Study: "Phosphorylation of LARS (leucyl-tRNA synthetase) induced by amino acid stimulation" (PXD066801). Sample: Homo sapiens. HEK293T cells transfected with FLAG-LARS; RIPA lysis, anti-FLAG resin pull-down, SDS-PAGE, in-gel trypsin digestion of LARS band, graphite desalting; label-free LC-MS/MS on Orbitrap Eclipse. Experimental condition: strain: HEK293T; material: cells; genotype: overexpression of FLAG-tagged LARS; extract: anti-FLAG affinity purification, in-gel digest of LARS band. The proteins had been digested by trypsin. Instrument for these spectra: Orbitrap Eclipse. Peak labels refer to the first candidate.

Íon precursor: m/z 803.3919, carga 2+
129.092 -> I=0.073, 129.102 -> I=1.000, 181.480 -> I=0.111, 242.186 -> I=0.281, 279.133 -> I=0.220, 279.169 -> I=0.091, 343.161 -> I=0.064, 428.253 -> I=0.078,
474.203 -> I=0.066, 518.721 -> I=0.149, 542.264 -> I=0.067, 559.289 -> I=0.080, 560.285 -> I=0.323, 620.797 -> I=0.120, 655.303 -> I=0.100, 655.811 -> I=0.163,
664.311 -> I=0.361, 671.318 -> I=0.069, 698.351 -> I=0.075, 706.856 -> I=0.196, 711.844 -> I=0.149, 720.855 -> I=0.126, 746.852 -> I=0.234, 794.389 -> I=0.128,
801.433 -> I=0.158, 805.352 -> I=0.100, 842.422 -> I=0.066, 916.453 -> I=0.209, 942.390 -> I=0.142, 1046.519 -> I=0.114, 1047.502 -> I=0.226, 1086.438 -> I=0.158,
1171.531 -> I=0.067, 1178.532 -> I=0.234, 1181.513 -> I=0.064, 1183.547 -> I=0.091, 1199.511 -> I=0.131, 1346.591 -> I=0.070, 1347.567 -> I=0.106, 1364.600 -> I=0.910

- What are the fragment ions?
  279.17  y2
560.29  y5
801.43  y7
916.45  y8
1047.50  y9
1178.53  y10
1364.60  y12
746.85  y13^2+
242.19  b2
428.25  b4
559.29  b5
805.35  b7
1046.52  b9
1183.55  b10
620.80  b11^2+
664.31  b12^2+
720.86  b13^2+
671.32  y6-17
1346.59  y12-18
1347.57  y12-17
542.26  b5-17
655.30  b12-18^2+
711.84  b13-18^2+
794.39  precursor-18^2+

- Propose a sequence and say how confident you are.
  LKGEMMDLQHGSLF
Estimated confidence: high

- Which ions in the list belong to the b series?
  b2, b4, b5, b7, b9, b10, b11, b12 and b13.

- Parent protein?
  L-lactate dehydrogenase C chain (LDHC, P07864), residues 58 to 71 (not unique: other genes encoding it, 2).